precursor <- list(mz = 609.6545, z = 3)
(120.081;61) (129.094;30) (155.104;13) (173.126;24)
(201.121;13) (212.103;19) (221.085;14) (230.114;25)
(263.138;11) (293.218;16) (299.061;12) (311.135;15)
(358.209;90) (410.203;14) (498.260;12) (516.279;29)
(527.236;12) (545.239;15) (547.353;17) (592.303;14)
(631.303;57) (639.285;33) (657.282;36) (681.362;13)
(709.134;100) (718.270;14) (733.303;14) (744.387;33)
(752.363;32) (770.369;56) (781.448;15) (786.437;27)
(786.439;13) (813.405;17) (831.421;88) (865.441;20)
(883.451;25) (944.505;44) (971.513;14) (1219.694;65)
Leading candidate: QQAVDDLLLSLDGTPNK
Confidence in the match: firm
Formula: C78H131N21O29
Calculated monoisotopic mass: 1825.9422 Da
Error: -0.3 ppm
Share of listed intensity explained: 49%
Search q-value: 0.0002
Precursor neutral mass: 1825.942 Da
Ion assignments:
* 212.103 = internal PN
* 311.135 = b3-NH3+
* 358.209 = y3+
* 410.203 = b4-NH3+
* 516.279 = y5+
* 631.303 = y6+
* 657.282 = b6+
* 744.387 = y7+
* 752.363 = b7-H2O+
* 770.369 = b7+
* 813.405 = y8-H2O+
* 831.421 = y8+
* 865.441 = b8-H2O+
* 883.451 = b8+
* 944.505 = y9+

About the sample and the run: The proteins underwent trypsin digestion.